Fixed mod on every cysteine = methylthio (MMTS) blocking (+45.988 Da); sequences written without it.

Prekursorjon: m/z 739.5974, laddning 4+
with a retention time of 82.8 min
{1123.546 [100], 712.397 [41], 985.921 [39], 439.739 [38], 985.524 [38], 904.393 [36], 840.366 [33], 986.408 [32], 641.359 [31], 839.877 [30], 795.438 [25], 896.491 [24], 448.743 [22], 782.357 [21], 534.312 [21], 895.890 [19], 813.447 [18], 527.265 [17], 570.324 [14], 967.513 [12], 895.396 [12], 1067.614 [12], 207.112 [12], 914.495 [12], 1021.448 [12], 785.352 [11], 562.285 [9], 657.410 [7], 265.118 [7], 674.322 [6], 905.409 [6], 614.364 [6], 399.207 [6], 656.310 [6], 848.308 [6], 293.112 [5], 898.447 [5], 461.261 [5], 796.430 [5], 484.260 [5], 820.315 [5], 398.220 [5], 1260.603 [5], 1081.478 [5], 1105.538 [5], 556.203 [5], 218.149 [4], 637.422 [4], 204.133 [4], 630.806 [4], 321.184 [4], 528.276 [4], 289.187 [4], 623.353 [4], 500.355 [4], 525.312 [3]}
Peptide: KGLAEAAATTAYEDSESHPQIEEQSHR
Probability correct: 0.99
Modified residues: none
Elemental formula: C123H191N37O48
Calculated mass: 2954.3642 Da
Bonds covered: 17 of 26
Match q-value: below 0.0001
Species: Saccharomyces cerevisiae
Residues whose order the peaks leave open: K1-A6, S15-E16, P19-Q20, S25-R27
Annotation:
{1123.546 [100] y9, 712.397 [41] b8, 985.921 [39] y16²⁺, 439.739 [38] ?, 985.524 [38] b11, 904.393 [36] y15²⁺, 840.366 [33] ?, 986.408 [32] ?, 641.359 [31] b7, 839.877 [30] y14²⁺, 795.438 [25] b9-H2O, 896.491 [24] b10-H2O, 448.743 [22] b10-H2O²⁺, 782.357 [21] y13²⁺, 534.312 [21] ?, 895.890 [19] y15-NH3²⁺, 813.447 [18] b9, 527.265 [17] y4, 570.324 [14] b6, 967.513 [12] b11-H2O, 895.396 [12] y15-H2O²⁺, 1067.614 [12] ?, 207.112 [12] ?, 914.495 [12] b10, 1021.448 [12] y17²⁺, 785.352 [11] y6, 562.285 [9] y9²⁺, 657.410 [7] ?, 265.118 [7] int. YE-CO, 674.322 [6] y11²⁺, 905.409 [6] ?, 614.364 [6] ?, 399.207 [6] y3, 656.310 [6] y5, 848.308 [6] ?, 293.112 [5] int. YE, 898.447 [5] y7, 461.261 [5] ?, 796.430 [5] b9-NH3, 484.260 [5] b11-H2O²⁺, 820.315 [5] ?, 398.220 [5] b9-H2O²⁺, 1260.603 [5] y10, 1081.478 [5] ?, 1105.538 [5] y9-H2O, 556.203 [5] ?, 218.149 [4] ?, 637.422 [4] ?, 204.133 [4] ?, 630.806 [4] y10²⁺, 321.184 [4] b7²⁺, 528.276 [4] ?, 289.187 [4] ?, 623.353 [4] b7-H2O, 500.355 [4] ?, 525.312 [3] ?}

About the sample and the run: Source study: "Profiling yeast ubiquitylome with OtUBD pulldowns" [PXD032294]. Sampled organism(s): Saccharomyces cerevisiae. Conditions of this sample: material: whole cell lysate, affinity pulldown eluate; medium: YPD; time: mid-exponential phase. Protease used: trypsin. For these measurements the instrument was Q Exactive.